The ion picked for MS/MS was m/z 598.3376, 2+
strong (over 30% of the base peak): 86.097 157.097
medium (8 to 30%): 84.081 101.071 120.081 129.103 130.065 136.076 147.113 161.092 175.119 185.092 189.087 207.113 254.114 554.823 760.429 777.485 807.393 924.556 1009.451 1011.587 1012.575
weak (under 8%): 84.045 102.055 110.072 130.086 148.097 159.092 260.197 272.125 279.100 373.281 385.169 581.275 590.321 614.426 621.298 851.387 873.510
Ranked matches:
1. SPSFYLQLLK, almost certain
Formula: C58H90N12O15; Precursor neutral mass: 1194.661 Da; Residues the ladder does not order: L6-Q7
Marked peaks: 86.097 [imm L/I] | 157.097 [a_2] | 136.076 [imm Y] | 185.092 [b_2] | 1011.587 [y_8] | 129.103 [y_1-H2O] | 147.113 [y_1] | 120.081 [imm F] | 777.485 [y_6] | 924.556 [y_7] | 84.081 [imm K-NH3] | 101.071 [imm Q] | 554.823 [y_9²⁺] | 254.114 [b_3-H2O] | 84.045 [imm Q-NH3] | 260.197 [y_2] | 614.426 [y_5] | 373.281 [y_3] | 130.086 [y_1-NH3] | 272.125 [b_3]

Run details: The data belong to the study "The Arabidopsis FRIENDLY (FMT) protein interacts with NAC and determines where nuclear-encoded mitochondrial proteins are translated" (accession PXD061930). Organism: Arabidopsis thaliana. Sample details: material: seedlings; time: 8 days growth, 6 h biotin labelling; medium: liquid medium; extract: streptavidin-purified biotinylated proteins, on-bead trypsin digest. Cleaved with trypsin. Run on Q Exactive Plus.